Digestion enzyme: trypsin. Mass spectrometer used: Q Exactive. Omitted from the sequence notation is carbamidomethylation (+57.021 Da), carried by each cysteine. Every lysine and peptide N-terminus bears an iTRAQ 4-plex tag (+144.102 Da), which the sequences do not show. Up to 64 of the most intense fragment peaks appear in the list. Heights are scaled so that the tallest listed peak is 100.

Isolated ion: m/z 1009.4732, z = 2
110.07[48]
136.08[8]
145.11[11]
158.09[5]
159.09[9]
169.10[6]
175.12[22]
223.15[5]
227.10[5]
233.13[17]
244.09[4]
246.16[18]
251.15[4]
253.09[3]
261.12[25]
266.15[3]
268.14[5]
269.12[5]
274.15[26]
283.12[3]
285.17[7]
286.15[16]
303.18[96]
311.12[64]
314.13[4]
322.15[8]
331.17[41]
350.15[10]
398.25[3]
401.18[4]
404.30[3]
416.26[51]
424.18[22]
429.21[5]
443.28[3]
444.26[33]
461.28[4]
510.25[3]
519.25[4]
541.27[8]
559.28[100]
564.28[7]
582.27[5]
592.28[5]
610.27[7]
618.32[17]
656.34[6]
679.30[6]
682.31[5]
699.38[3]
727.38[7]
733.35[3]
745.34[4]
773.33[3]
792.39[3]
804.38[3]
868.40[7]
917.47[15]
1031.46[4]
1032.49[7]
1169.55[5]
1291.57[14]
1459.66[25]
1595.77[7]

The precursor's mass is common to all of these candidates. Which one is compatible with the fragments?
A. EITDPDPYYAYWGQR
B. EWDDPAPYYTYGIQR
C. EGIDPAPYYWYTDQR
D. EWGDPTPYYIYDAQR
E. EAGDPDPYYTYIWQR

Option C. The number of matched b and y ions is 3 for A, 4 for B, 14 for C, 3 for D and 3 for E.

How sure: very strong, 99%
Annotated peaks:
  175.12 y1
  303.18 y2
  519.25 y4
  682.31 y5
  868.40 y6
  1031.46 y7
  1291.57 y9
  1459.66 y11
  274.15 b1
  331.17 b2
  444.26 b3
  559.28 b4
  656.34 b5
  727.38 b6
  158.09 y1-NH3
  285.17 y2-H2O
  286.15 y2-NH3
  401.18 y3-NH3
  541.27 b4-H2O
  246.16 a1
  416.26 a3
  699.38 a6
  169.10 PA internal
  233.13 PY-CO internal
  244.09 DQ internal
  261.12 PY internal
  266.15 PAP internal
  322.15 YW-CO internal
  350.15 YW internal
  424.18 PYY internal
  429.21 PAPY internal
  592.28 PAPYY internal
  610.27 PYYW internal
  773.33 PYYWY internal
  136.08 immonium Y
  159.09 immonium W
  145.11 whole tag